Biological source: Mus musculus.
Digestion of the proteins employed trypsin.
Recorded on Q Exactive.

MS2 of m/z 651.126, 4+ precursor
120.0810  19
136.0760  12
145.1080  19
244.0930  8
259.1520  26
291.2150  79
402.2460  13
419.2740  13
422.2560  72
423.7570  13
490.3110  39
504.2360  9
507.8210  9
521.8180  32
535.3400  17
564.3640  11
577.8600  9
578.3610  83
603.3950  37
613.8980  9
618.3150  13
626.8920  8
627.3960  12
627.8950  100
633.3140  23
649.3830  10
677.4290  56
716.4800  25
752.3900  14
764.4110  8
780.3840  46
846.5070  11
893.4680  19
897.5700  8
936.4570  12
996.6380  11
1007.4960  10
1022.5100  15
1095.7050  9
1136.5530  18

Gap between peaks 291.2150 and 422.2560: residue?
The match is methionine (M): gap 131.0410, residue mass 131.0405.

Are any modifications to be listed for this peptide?
Yes. Modification list: an iTRAQ 4-plex tag on the N-terminus, an iTRAQ 4-plex tag on K5 and an iTRAQ 4-plex tag on K20.

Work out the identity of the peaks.
120.0810 = imm(F) | 145.1080 = tag ion | 244.0930 = internal AGD | 259.1520 = b1 | 291.2150 = y1 | 422.2560 = y2 | 423.7570 = b5 2+ | 521.8180 = b7 2+ | 535.3400 = y3 | 578.3610 = b8 2+ | 627.8950 = b9 2+ | 649.3830 = y4 | 677.4290 = b10 2+ | 764.4110 = y5 | 846.5070 = b5 | 936.4570 = y7 | 1007.4960 = y8

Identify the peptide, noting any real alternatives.
(+144.10)-NPAFK(+144.10)PVLVVIQAGDDNLMK(+144.10) (firm, 99%)

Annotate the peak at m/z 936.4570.
The m/z 936.4570 peak is y7, meaning the last 7 residues (GDDNLMK), charge 1+.

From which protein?
Monofunctional C1-tetrahydrofolate synthase, mitochondrial (Mthfd1l, Q3V3R1), residues 92 to 111.

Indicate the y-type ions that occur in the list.
y1, y2, y3, y4, y5, y7 and y8.

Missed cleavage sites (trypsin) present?
None were missed.